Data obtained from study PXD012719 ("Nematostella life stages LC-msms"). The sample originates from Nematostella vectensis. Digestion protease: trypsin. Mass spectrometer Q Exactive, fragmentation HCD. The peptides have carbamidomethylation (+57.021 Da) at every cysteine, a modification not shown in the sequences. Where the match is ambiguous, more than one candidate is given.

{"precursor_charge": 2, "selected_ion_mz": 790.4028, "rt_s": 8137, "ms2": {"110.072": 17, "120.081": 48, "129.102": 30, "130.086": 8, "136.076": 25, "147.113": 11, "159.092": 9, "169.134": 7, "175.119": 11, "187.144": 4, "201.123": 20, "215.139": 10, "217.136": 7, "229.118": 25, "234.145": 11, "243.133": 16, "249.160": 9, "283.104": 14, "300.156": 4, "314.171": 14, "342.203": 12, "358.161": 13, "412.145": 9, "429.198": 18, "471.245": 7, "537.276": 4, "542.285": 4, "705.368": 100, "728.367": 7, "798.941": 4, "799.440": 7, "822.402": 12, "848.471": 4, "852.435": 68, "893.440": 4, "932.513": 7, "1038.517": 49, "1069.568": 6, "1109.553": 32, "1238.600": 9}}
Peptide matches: {"LDLEAWFPASGAFR": 0.99}
Calculated monoisotopic mass: 1578.7831 Da
Intensity explained: 71%
Bonds covered: 8 of 13
Source protein: serine--tRNA ligase (NEMVEDRAFT_v1g239510, A7RN37)
Protein positions: 374-387
Protein's organism: Nematostella vectensis
Measured neutral mass: 1578.791 Da
Matched peaks: 705.37: y_7 | 852.44: y_8 | 1038.52: y_9 | 120.08: Imm-F | 1109.55: y_10 | 229.12: b_2 | 201.12: a_2 | 429.20: int DLEA | 243.13: int LE | 314.17: int LEA | 358.16: int DLE | 342.20: b_3 | 175.12: y_1 | 215.14: int LE-CO | 159.09: Imm-W | 1238.60: y_11 | 471.25: b_4 | 728.37: b_6 | 542.29: b_5 | 537.28: y_5